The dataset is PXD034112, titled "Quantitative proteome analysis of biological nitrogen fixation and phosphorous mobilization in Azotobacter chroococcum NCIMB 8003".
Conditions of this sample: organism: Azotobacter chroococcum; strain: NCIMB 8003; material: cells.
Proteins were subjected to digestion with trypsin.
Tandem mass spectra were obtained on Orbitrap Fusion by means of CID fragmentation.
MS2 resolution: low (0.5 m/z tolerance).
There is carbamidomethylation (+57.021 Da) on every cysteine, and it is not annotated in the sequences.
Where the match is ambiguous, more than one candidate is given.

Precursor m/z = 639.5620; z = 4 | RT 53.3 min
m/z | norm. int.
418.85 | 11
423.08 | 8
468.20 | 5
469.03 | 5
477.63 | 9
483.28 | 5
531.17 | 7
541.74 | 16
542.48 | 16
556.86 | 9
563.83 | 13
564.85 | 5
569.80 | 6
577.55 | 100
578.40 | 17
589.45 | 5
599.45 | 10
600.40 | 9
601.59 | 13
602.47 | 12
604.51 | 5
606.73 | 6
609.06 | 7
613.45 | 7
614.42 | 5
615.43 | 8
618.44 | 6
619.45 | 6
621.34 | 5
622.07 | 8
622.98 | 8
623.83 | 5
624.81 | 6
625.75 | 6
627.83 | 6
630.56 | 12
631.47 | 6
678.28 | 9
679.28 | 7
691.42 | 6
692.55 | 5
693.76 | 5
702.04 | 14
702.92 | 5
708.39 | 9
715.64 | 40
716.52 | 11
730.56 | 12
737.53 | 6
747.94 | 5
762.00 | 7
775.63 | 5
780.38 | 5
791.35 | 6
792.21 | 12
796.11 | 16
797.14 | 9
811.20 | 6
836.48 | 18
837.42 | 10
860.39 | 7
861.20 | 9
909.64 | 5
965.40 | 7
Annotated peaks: y8 836.48; y11^2 +AM[Oxidation]V 577.55; y12^3 +L 423.08; y13^2 +Y 715.64; y13^3 477.63; b6 708.39; b9^2 +Q[Deamidated]EC 563.83; b11^2 +YL 702.04
Sequence: KSVDDYQ[Deamidated]ECYLAM[Oxidation]VPSHAVVAR
How sure: 65%
Other contenders: something unlisted (35%)